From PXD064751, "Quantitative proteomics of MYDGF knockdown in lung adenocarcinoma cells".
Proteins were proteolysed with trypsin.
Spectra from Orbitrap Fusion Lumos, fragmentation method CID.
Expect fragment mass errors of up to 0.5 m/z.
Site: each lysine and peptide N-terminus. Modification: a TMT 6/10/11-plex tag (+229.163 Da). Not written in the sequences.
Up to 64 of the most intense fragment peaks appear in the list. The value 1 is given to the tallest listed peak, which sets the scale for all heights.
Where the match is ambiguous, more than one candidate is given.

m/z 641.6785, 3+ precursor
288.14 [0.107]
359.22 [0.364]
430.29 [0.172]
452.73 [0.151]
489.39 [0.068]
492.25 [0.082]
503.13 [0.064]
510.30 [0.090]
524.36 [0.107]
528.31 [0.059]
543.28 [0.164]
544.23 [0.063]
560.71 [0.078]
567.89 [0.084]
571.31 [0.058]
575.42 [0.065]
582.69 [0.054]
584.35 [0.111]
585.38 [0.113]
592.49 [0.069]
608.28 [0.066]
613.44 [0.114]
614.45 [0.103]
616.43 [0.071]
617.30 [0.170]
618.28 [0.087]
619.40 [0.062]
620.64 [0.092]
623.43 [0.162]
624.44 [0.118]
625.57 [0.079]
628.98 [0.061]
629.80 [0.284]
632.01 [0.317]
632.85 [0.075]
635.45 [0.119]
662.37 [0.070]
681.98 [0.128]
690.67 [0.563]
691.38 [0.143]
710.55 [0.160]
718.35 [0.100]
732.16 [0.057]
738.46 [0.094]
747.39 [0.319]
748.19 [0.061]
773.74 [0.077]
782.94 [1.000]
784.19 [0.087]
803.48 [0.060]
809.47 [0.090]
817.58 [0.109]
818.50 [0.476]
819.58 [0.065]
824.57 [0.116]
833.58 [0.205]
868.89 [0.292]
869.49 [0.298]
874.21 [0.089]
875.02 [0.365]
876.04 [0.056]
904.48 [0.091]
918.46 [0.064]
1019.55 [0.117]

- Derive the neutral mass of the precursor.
  Computed: 1922.014 Da. Method: (m/z − 1.00728) × 3.

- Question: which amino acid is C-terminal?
  R (arginine).

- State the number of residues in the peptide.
  Residues: 15.

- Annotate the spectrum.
  288.14 y2 | 359.22 y3 | 430.29 y4 | 543.28 y5 | 803.48 y7 | 918.46 y8 | 1019.55 y9 | 510.30 y9^2+ | 571.31 b3 | 718.35 b4 | 904.48 b6 | 560.71 b8^2+ | 617.30 b9^2+ | 690.67 b10^2+ | 747.39 b11^2+ | 782.94 b12^2+ | 818.50 b13^2+ | 875.02 b14^2+ | 608.28 b9-18^2+ | 681.98 b10-18^2+ | 738.46 b11-18^2+ | 809.47 b13-18^2+ | 544.23 y5 iso1

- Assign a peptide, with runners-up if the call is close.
  LLDM[Oxidation]GETDLM[Oxidation]LAALR
How sure: 99%

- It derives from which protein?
  Protein unc-45 homolog A (UNC45A, Q9H3U1), residues 203 to 217.

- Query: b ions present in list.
  b3, b4, b6, b8, b9, b10, b11, b12, b13 and b14.

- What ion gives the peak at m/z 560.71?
  The peak at m/z 560.71 belongs to b8^2+, i.e. the first 8 residues (LLDMGETD), charge 2+.